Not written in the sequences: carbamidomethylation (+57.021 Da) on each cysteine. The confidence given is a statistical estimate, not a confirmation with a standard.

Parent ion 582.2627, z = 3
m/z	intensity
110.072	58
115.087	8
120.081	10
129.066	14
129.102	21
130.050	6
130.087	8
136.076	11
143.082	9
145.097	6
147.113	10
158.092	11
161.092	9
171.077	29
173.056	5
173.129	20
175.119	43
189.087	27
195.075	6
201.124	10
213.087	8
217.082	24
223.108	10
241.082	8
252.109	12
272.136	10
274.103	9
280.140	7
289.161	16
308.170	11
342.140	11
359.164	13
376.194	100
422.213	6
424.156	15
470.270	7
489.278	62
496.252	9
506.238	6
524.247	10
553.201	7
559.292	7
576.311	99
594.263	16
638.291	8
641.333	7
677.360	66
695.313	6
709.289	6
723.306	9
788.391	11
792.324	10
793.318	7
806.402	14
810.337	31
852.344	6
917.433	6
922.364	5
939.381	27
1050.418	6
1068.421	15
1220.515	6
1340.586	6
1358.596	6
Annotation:
m/z 175.119: y1+
m/z 289.161: y2+
m/z 376.194: y3+
m/z 489.278: y4+
m/z 576.311: y5+
m/z 677.360: y6+
m/z 806.402: y7+
m/z 1358.596: y12+
m/z 217.082: b2+
m/z 274.103: b3+
m/z 524.247: b5+
m/z 638.291: b6+
m/z 695.313: b7+
m/z 810.337: b8+
m/z 939.381: b9+
m/z 1068.421: b10+
m/z 158.092: y1-NH3+
m/z 272.136: y2-NH3+
m/z 359.164: y3-NH3+
m/z 788.391: y7-H2O+
m/z 917.433: y8-H2O+
m/z 1340.586: y12-H2O+
m/z 506.238: b5-H2O+
m/z 792.324: b8-H2O+
m/z 793.318: b8-NH3+
m/z 1050.418: b10-H2O+
m/z 189.087: a2+
m/z 496.252: a5+
m/z 173.056: int. DG
m/z 173.129: int. SI-CO
m/z 201.124: int. SI
m/z 252.109: int. HN
m/z 308.170: int. GLH
m/z 422.213: int. GLHN
m/z 424.156: int. HNGD
m/z 110.072: Imm-H
Candidates:
- TDGLHNGDEETSISNR (confident)
PTMs: none | Molecular formula: C68H109N23O31 | Error: +0.2 ppm | Cleavages seen: 14 of 15 | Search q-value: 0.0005 | Residues whose order the peaks leave open: T1-D2

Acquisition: The study's record names Spodoptera frugiperda and Trichoplusia ni. Sample details: strain: Sf21; material: cells; extract: tryptic peptides, high pH reversed-phase prefractionated; method: MaxQuant Andromeda peak list, HCD FTMS. Enzyme used for proteolysis: trypsin. These are deconvoluted peaks, so an ion of higher charge, the precursor included, can appear at its 1+ m/z.